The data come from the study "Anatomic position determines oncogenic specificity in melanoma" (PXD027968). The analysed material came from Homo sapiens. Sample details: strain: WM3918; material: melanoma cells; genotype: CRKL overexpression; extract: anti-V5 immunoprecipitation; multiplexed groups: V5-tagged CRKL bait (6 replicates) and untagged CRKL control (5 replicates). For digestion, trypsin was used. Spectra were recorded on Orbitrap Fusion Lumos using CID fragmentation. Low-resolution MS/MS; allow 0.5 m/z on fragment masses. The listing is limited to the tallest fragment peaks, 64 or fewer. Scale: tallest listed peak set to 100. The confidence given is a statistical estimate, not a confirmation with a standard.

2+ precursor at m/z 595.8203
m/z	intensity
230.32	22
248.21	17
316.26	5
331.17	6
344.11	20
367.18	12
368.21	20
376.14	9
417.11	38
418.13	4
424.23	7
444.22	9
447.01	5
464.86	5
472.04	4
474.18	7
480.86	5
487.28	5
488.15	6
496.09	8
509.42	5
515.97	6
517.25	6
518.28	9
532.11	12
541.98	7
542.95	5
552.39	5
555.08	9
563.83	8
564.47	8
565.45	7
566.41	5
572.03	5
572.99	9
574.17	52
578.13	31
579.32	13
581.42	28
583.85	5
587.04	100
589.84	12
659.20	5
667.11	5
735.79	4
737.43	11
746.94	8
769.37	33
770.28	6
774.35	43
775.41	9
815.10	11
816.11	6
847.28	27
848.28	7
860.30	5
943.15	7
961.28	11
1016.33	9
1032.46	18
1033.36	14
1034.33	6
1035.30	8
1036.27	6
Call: [+229.1629]-TITNDQNR
Estimated probability: 95%
Modified residues: a TMT 6/10/11-plex tag on the N-terminus; Calculated monoisotopic mass: 1189.6254 Da; Error: +0.5 ppm; Matched intensity: 30%; Backbone bonds with an ion: 5 of 7; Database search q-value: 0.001; Source protein: Endoplasmic reticulum chaperone BiP (HSPA5, P11021); Taxon: Homo sapiens; Neutral mass: 1189.626 Da
What each peak is:
230.32	22	unassigned
248.21	17	unassigned
316.26	5	unassigned
331.17	6	b1
344.11	20	unassigned
367.18	12	unassigned
368.21	20	unassigned
376.14	9	unassigned
417.11	38	y3
418.13	4	y3 M+1
424.23	7	unassigned
444.22	9	b2
447.01	5	unassigned
464.86	5	unassigned
472.04	4	unassigned
474.18	7	unassigned
480.86	5	unassigned
487.28	5	unassigned
488.15	6	unassigned
496.09	8	unassigned
509.42	5	unassigned
515.97	6	unassigned
517.25	6	a3
518.28	9	unassigned
532.11	12	y4
541.98	7	unassigned
542.95	5	unassigned
552.39	5	unassigned
555.08	9	unassigned
563.83	8	unassigned
564.47	8	unassigned
565.45	7	unassigned
566.41	5	unassigned
572.03	5	unassigned
572.99	9	unassigned
574.17	52	unassigned
578.13	31	unassigned
579.32	13	unassigned
581.42	28	unassigned
583.85	5	unassigned
587.04	100	prec-H2O++
589.84	12	unassigned
659.20	5	b4
667.11	5	unassigned
735.79	4	unassigned
737.43	11	unassigned
746.94	8	unassigned
769.37	33	unassigned
770.28	6	unassigned
774.35	43	b5
775.41	9	b5 M+1
815.10	11	unassigned
816.11	6	unassigned
847.28	27	unassigned
848.28	7	unassigned
860.30	5	y7
943.15	7	unassigned
961.28	11	unassigned
1016.33	9	b7
1032.46	18	unassigned
1033.36	14	unassigned
1034.33	6	unassigned
1035.30	8	unassigned
1036.27	6	unassigned